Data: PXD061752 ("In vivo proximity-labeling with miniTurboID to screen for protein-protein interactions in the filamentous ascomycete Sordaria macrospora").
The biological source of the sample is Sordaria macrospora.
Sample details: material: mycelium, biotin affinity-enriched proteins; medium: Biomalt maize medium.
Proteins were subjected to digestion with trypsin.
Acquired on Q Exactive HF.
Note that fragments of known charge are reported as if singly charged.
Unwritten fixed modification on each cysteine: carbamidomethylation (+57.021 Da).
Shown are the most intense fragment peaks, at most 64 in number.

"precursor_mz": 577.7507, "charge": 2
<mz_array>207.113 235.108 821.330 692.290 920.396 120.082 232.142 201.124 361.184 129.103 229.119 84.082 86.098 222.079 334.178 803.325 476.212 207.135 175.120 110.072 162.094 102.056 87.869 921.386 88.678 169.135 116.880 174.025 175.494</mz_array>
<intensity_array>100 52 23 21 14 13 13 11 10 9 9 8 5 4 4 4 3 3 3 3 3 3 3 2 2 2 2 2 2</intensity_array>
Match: SFVESEDEGR (very high)
Elemental formula: C47H71N13O21; Calculated monoisotopic mass: 1153.4887 Da; Error: -1.6 ppm; Intensity explained: 85%; Backbone bonds with an ion: 7 of 9; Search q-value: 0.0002; Protein match: Amine oxidase (SMACR_05665, A0A8S8ZLH3); Protein's organism: Sordaria macrospora; Order not shown by the fragments: S1-F2, S5-E6
Fragment annotation: imm(E) at 102.06, imm(F) at 120.08, y1 at 175.12, int(VE-CO) at 201.12, a2 at 207.11, int(VE) at 229.12, y2 at 232.14, b2 at 235.11, b3 at 334.18, y3 at 361.18, y4 at 476.21, y6 at 692.29, y7-H2O at 803.33, y7 at 821.33, y8 at 920.40